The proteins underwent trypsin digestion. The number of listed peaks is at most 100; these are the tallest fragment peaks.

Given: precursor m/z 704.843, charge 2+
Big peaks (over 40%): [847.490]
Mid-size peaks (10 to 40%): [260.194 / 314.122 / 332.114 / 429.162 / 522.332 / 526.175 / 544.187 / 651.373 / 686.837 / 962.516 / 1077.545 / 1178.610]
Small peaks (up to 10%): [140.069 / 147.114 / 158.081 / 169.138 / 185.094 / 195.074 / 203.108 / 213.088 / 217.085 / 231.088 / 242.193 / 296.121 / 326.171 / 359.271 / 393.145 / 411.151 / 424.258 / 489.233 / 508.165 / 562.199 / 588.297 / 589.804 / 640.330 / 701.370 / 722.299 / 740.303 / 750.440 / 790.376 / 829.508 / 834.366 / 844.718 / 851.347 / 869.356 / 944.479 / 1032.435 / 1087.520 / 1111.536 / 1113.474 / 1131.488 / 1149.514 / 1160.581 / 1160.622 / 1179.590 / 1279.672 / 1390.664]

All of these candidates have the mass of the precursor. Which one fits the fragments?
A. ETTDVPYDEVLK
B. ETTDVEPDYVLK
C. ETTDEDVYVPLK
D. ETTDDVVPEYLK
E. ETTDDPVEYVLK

E

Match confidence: very strong, 99%
Peaks accounted for: 847.490 y7 | 1178.610 y10 | 962.516 y8 | 1077.545 y9 | 651.373 y5 | 522.332 y4 | 544.187 b5-H2O | 260.194 y2 | 429.162 b4-H2O | 217.085 internal TD | 326.171 internal PVE | 589.804 y10^2 | 359.271 y3 | 750.440 y6 | 424.258 y7^2 | 562.199 b5 | 213.088 b2-H2O | 1032.435 b9-H2O | 640.330 y11^2 | 869.356 b8-H2O | 740.303 b7-H2O | 1131.488 b10-H2O | 147.114 y1 | 1279.672 y11 | 1149.514 b10 | 1160.581 y10-H2O